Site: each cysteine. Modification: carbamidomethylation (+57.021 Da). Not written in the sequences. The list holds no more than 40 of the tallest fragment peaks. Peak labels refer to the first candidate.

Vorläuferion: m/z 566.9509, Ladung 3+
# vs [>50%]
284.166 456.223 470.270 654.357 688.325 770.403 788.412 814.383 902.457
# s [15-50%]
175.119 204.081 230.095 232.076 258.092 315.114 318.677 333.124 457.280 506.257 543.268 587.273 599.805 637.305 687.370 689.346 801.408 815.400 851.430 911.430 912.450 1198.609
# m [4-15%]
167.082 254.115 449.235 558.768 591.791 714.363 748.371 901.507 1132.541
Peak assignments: 175.119 (y_1), 470.270 (y_4), 284.166 (y_5^2+), 654.357 (y_6), 814.383 (y_7), 911.430 (y_8), 456.223 (y_8^2+), 457.280 (b_4), 687.370 (b_6), 788.412 (b_7), 1132.541 (b_10), 318.677 (y_6-H2O^2+), 770.403 (b_7-H2O), 230.095 (int(PC-CO)), 258.092 (int(PC))
Proposed sequence: KTQVTETPCSPPTPR
Reliability: 99%
Chemical formula: C71H119N21O25S
Calculated monoisotopic mass: 1697.8407 Da
Error: -5.8 ppm
Share of listed intensity explained: 54%
Cleavages seen: 8 of 14
Precursor neutral mass: 1697.831 Da
Residues whose order the peaks leave open: K1-V4, T5-E6, P12-P14
Another precursor seems to contribute: CATITPDEAR/2 at m/z 567.26, with 232.076 (b_2), 333.124 (b_3), 587.273 (y_5), 688.325 (y_6), 801.408 (y_7), 902.457 (y_8)

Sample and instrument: Sample: Cricetulus griseus. Conditions of this sample: strain: CHO-K1 (monoclonal antibody producing); material: cells; medium: SFM-II; treatment: 37 °C (no shift). Peptides were produced with trypsin as the protease. These are HCD spectra acquired on Orbitrap Eclipse.